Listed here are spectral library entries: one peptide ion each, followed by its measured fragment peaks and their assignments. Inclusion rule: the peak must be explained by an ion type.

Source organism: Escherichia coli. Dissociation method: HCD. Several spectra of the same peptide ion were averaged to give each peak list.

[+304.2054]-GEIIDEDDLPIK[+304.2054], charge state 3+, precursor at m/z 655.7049
pico 102.056 intens. 15 "immonium E"
pico 183.150 intens. 60 "LP-CO internal"
pico 201.125 intens. 6 "ID-CO internal"
pico 211.145 intens. 15 "LP internal"
pico 217.083 intens. 16 "DE-CO internal"
pico 227.067 intens. 5 "DE-H2O internal"
pico 229.119 intens. 11 "ID internal"
pico 245.078 intens. 27 "DE internal"
pico 305.211 intens. 18 "intact tag"
pico 331.231 intens. 37 "y3++"
pico 342.095 intens. 8 "DED-H2O internal"
pico 360.106 intens. 12 "DED internal"
pico 362.232 intens. 13 "b1"
pico 451.318 intens. 100 "y1"
pico 463.281 intens. 9 "a2"
pico 475.134 intens. 9 "DEDD internal"
pico 491.276 intens. 61 "b2"
pico 564.402 intens. 32 "y2"
pico 576.367 intens. 11 "a3"
pico 604.361 intens. 68 "b3"
pico 661.456 intens. 87 "y3"
pico 717.447 intens. 34 "b4"
pico 832.473 intens. 30 "b5"
pico 1076.546 intens. 7 "b7"
pico 1191.573 intens. 57 "b8"
Certainty: 0.99

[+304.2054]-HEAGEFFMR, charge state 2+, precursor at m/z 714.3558
pico 102.056 intens. 10 "immonium E"
pico 104.053 intens. 18 "immonium M"
pico 110.072 intens. 70 "immonium H"
pico 158.093 intens. 21 "y1-NH3"
pico 175.120 intens. 100 "y1"
pico 289.134 intens. 20 "y2-NH3"
pico 305.210 intens. 16 "intact tag"
pico 306.160 intens. 9 "y2"
pico 334.141 intens. 9 "GEF internal"
pico 414.275 intens. 27 "a1"
pico 414.711 intens. 22 "b5++"
pico 436.203 intens. 12 "y3-NH3"
pico 442.270 intens. 40 "b1"
pico 488.247 intens. 13 "b6++"
pico 571.313 intens. 18 "b2"
pico 600.298 intens. 29 "y4"
pico 786.362 intens. 16 "y6"
pico 828.417 intens. 15 "b5"
pico 857.400 intens. 51 "y7"
pico 968.427 intens. 12 "y8-H2O"
pico 975.481 intens. 12 "b6"
pico 986.443 intens. 48 "y8"
Certainty: 0.99

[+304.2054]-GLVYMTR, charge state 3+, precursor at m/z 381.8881
pico 104.054 intens. 6 "immonium M"
pico 136.077 intens. 74 "immonium Y"
pico 158.094 intens. 13 "y1-NH3"
pico 175.120 intens. 35 "y1"
pico 205.100 intens. 2 "MT-CO internal"
pico 233.095 intens. 3 "MT internal"
pico 259.142 intens. 15 "y2-NH3"
pico 267.118 intens. 16 "YM-CO internal"
pico 276.170 intens. 13 "y2"
pico 295.114 intens. 2 "YM internal"
pico 305.211 intens. 7 "intact tag"
pico 362.234 intens. 100 "b1"
pico 407.212 intens. 22 "y3"
pico 447.323 intens. 31 "a2"
pico 475.320 intens. 36 "b2"
pico 553.246 intens. 2 "y4-NH3"
pico 570.276 intens. 39 "y4"
pico 669.342 intens. 4 "y5"
Certainty: 0.99

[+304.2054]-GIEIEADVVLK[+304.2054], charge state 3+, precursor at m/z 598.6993
pico 102.056 intens. 40 "immonium E"
pico 298.106 intens. 8 "EAD-H2O internal"
pico 305.212 intens. 28 "intact tag"
pico 316.117 intens. 8 "EAD internal"
pico 362.234 intens. 20 "b1"
pico 447.324 intens. 7 "a2"
pico 451.320 intens. 100 "y1"
pico 475.320 intens. 23 "b2"
pico 564.405 intens. 60 "y2"
pico 604.363 intens. 67 "b3"
pico 663.474 intens. 22 "y3"
pico 717.450 intens. 31 "b4"
pico 846.492 intens. 19 "b5"
pico 1032.559 intens. 59 "b7"
pico 1131.621 intens. 9 "b8"
Certainty: 0.99

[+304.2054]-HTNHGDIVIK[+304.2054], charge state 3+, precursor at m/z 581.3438
pico 110.073 intens. 78 "immonium H"
pico 305.212 intens. 20 "intact tag"
pico 310.117 intens. 10 "HGD internal"
pico 329.187 intens. 5 "b3++"
pico 389.203 intens. 6 "b4-NH3++"
pico 397.719 intens. 9 "b4++"
pico 414.278 intens. 8 "a1"
pico 426.226 intens. 11 "b5++"
pico 442.273 intens. 19 "b1"
pico 451.319 intens. 42 "y1"
pico 474.737 intens. 10 "b6-H2O++"
pico 475.230 intens. 22 "b6-NH3++"
pico 483.741 intens. 100 "b6++"
pico 540.283 intens. 12 "b7++"
pico 543.326 intens. 4 "b2"
pico 564.411 intens. 23 "y2"
pico 657.363 intens. 14 "b3"
pico 663.476 intens. 11 "y3"
pico 966.481 intens. 4 "b6"
Certainty: 0.99

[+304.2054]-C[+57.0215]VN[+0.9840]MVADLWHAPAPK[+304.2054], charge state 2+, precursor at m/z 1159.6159
pico 110.072 intens. 27 "immonium H"
pico 141.103 intens. 9 "AP-CO internal"
pico 159.093 intens. 9 "immonium W"
pico 169.098 intens. 4 "AP internal"
pico 209.104 intens. 7 "HA internal"
pico 305.211 intens. 17 "intact tag"
pico 437.246 intens. 7 "a1"
pico 451.319 intens. 14 "y1"
pico 465.242 intens. 37 "b1"
pico 536.317 intens. 12 "a2"
pico 548.371 intens. 100 "y2"
pico 564.311 intens. 20 "b2"
pico 565.307 intens. 8 "b2 iso1"
pico 619.409 intens. 6 "y3"
pico 679.339 intens. 48 "b3"
pico 716.463 intens. 80 "y4"
pico 782.383 intens. 8 "a4"
pico 787.499 intens. 30 "y5"
pico 810.379 intens. 23 "b4"
pico 909.452 intens. 17 "b5"
pico 924.567 intens. 14 "y6"
pico 980.481 intens. 9 "b6"
pico 1095.519 intens. 38 "b7"
pico 1208.598 intens. 23 "b8"
pico 1223.720 intens. 7 "y8"
pico 1366.684 intens. 4 "a9"
pico 1394.679 intens. 16 "b9"
pico 1409.785 intens. 4 "y10"
pico 1503.737 intens. 6 "a10"
pico 1531.733 intens. 14 "b10"
pico 1602.763 intens. 12 "b11"
Certainty: 0.99